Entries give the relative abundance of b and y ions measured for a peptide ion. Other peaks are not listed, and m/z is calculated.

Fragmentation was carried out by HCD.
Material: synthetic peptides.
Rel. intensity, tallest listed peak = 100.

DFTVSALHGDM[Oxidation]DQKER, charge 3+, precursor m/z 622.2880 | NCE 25
175.119	2	y1
263.103	25	b2
280.661	2	y4²⁺
364.150	17	b3
411.692	2	y6²⁺
463.219	2	b4
497.717	3	y8²⁺
560.315	3	y4
566.246	10	y9²⁺
658.307	12	y11²⁺
701.823	73	y12²⁺
751.357	46	y13²⁺
801.881	100	y14²⁺
994.426	4	y8
1131.485	2	y9

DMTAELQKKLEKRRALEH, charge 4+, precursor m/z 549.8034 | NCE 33
156.077	67	y1
235.124	14	y4²⁺
247.075	14	b2
348.122	2	b3
455.272	20	y7²⁺
519.794	3	y8²⁺
576.336	5	y9²⁺
593.351	19	y14³⁺
617.030	47	y15³⁺
640.383	10	y10²⁺
650.713	100	y16³⁺
681.046	1	b17³⁺
694.393	3	y17³⁺
704.431	13	y11²⁺
768.460	12	y12²⁺
825.002	13	y13²⁺
889.523	16	y14²⁺
925.042	3	y15²⁺

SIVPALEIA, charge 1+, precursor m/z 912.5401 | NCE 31
201.123	60	b2
203.139	17	y2
300.192	40	b3
332.182	6	y3
397.245	17	b4
445.266	6	y4
468.282	14	b5
581.366	17	b6
613.356	100	y6
710.408	27	b7
712.424	11	y7

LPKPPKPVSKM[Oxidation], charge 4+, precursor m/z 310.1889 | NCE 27
166.053	15	y1
211.144	1	b2
289.154	26	y5²⁺
294.148	6	y2
300.505	3	y8³⁺
339.239	2	b3
353.202	3	y6²⁺
375.555	18	y10³⁺
381.180	19	y3
401.728	10	y7²⁺
450.255	100	y8²⁺
480.249	8	y4
514.302	10	y9²⁺
577.301	40	y5
705.396	3	y6
802.449	11	y7

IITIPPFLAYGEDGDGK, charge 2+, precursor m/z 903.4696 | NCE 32
147.113	2	y1
204.134	8	y2
227.175	42	b2
328.223	59	b3
376.183	6	y4
441.307	2	b4
491.210	4	y5
620.252	1	y6
634.793	6	y12²⁺
677.274	12	y7
683.320	91	y13²⁺
840.337	13	y8
911.374	12	y9
1024.458	7	y10
1171.527	6	y11
1268.579	16	y12
1365.632	100	y13
1478.716	2	y14
1579.764	3	y15